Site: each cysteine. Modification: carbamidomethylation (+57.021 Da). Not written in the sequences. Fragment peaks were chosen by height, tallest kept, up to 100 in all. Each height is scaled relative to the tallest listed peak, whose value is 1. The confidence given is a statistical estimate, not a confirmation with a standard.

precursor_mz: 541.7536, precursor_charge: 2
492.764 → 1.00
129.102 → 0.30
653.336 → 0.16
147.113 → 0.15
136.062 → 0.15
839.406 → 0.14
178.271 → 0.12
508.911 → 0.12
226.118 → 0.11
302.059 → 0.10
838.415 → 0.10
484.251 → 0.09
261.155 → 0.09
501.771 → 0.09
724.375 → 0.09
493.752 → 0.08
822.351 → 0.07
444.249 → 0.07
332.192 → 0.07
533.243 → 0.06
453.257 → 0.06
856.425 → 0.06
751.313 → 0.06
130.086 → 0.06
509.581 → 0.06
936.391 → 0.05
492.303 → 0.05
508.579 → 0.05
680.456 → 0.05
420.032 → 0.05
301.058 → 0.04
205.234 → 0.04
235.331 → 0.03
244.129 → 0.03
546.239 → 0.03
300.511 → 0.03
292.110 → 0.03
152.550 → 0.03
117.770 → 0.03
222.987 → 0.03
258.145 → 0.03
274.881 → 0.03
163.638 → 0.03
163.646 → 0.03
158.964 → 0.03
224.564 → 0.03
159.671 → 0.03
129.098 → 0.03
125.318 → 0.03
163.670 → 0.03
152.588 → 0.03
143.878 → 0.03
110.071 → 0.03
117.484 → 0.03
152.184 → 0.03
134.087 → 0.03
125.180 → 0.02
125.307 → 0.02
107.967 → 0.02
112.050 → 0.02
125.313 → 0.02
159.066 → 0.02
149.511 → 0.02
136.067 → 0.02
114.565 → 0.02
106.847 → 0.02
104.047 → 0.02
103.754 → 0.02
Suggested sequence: RLNS(ph)AEANK
How sure: confident
Modifications: phosphorylation on S4; Chemical formula: C40H72N15O18P; Intensity explained: 49%; Precursor neutral mass: 1081.493 Da
Interpreted peaks: 492.764 precursor-H3PO4++, 129.102 y1-H2O, 653.336 b6-H3PO4, 147.113 y1, 838.415 b8-H3PO4, 261.155 y2, 724.375 b7-H3PO4, 822.351 b7, 332.192 y3, 533.243 precursor-NH3++, 453.257 b4-H3PO4, 751.313 b6, 130.086 y1-NH3, 936.391 b8, 244.129 y2-NH3

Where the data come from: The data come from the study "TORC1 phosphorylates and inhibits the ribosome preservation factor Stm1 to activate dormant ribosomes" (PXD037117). The study's record names Saccharomyces cerevisiae and Homo sapiens. Sample conditions: extract: phosphopeptides (Fe(III)-IMAC enrichment). What were the spectra measured on? Orbitrap Fusion Lumos.